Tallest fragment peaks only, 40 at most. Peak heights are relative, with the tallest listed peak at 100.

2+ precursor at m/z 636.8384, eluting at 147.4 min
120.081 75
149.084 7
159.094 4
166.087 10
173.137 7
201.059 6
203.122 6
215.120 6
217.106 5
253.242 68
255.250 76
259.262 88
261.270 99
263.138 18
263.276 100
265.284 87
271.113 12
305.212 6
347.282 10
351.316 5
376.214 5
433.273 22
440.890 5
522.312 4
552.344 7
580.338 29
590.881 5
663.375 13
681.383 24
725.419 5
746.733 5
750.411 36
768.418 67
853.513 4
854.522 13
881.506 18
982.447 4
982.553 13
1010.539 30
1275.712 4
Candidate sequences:
- (+304.21)-GAFTSLEPF (fairly confident, 90%)
Mods: a TMTpro tag on the N-terminus; Calculated mass: 1271.6722 Da; Matched intensity: 37%; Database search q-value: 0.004; Observed mass: 1271.662 Da
Fragment matches:
120.081: immonium F
166.087: y(1)
263.138: y(2)
305.212: intact tag
433.273: b(2)
552.344: a(3)
580.338: b(3)
663.375: b(4)-H2O
681.383: b(4)
750.411: b(5)-H2O
768.418: b(5)
853.513: a(6)
881.506: b(6)
982.553: a(7)
1010.539: b(7)

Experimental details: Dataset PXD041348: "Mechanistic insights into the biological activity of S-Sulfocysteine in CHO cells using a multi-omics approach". The sample is from Cricetulus griseus. Recorded for this sample: run type: fraction series; strain: CHO-K1 GS; material: cells; extract: tryptic peptides, high pH reversed-phase fraction; fraction: fraction 3. The digesting enzyme was trypsin. Instrument | timsTOF Pro.